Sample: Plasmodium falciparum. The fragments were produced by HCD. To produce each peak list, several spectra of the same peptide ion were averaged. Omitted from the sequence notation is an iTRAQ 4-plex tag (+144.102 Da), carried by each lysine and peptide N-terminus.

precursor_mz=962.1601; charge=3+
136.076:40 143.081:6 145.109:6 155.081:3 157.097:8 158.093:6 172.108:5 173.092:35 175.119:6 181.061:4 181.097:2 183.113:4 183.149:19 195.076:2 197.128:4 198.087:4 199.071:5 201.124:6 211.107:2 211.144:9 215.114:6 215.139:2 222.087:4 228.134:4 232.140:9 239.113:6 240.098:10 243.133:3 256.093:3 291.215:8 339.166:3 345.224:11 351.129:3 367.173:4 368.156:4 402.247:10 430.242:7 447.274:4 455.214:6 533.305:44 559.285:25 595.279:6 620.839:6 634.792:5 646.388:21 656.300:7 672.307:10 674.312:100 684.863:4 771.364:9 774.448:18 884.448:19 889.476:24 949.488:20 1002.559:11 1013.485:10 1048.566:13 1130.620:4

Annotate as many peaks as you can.
b5	674.312
y5	533.305
b4	559.285
y8	889.476
y6	646.388
internal PL-CO	183.149
b7	884.448
y7	774.448
y9	1002.559
y3	345.224
b8	1013.485
a3	402.247
y2	232.140
internal PL	211.144
b6	771.364
b3	430.242
b5-H2O	656.300
y1	175.119
y1-NH3	158.093
internal LEDP	455.214
internal LS	201.124
intact tag	145.109
y2-NH3	215.114
y11-H2O++	620.839
y12-H2O++	684.863
y10	1130.620
internal TI-H2O	197.128
internal LS-H2O	183.113
internal VQ	228.134
internal LE	243.133
internal TI	215.139

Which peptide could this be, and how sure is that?
DGLEDPLEDTGLVQQQLDQLSTIGR
Reliability: 99%

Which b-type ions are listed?
b3, b4, b5, b6, b7 and b8.

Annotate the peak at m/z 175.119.
That peak, m/z 175.119, is y1: the last residue (R), charge 1+.

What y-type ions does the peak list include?
y1, y2, y3, y5, y6, y7, y8, y9 and y10.